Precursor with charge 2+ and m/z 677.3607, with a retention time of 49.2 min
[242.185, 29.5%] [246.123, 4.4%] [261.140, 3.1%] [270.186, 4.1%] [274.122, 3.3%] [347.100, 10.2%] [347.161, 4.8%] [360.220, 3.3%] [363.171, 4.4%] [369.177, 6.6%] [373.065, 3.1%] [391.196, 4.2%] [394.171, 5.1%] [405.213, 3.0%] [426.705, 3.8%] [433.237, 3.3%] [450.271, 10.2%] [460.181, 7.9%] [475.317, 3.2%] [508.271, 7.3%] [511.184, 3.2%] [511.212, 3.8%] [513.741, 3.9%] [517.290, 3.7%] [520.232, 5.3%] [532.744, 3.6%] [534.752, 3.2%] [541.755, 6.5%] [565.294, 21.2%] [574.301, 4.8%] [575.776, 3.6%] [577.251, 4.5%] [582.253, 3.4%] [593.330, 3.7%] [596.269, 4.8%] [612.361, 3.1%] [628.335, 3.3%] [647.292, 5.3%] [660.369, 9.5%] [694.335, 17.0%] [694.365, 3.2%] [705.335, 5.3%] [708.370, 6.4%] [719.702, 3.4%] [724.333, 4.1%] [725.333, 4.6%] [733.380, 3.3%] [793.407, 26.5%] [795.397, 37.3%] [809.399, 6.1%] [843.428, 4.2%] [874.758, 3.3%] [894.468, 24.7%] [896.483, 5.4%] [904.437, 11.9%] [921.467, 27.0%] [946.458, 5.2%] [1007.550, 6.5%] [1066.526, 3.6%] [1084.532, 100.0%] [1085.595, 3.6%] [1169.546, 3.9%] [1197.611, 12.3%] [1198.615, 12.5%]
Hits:
  [Carbamidomethyl]-VLYQVEGFVDK (prob. 0.80)
  none of these (prob. 0.20)
Fragment annotation:
1084.53 y9
242.19 a2
921.47 y8
793.41 y7
565.29 y5
694.34 y6
1198.62 y10 isotope
1197.61 y10
904.44 y8-NH3
660.37 b5
508.27 y4
391.20 int YQV
270.19 b2
1066.53 y9-H2O
433.24 b3
405.21 int LYQ

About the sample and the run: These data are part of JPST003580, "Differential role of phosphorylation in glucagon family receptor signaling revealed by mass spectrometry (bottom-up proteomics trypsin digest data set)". Sample from Homo sapiens. Sample conditions: strain: FreeStyle 293-F; material: cells; treatment: vehicle (DMSO); time: 10 min. Proteins were digested with trypsin.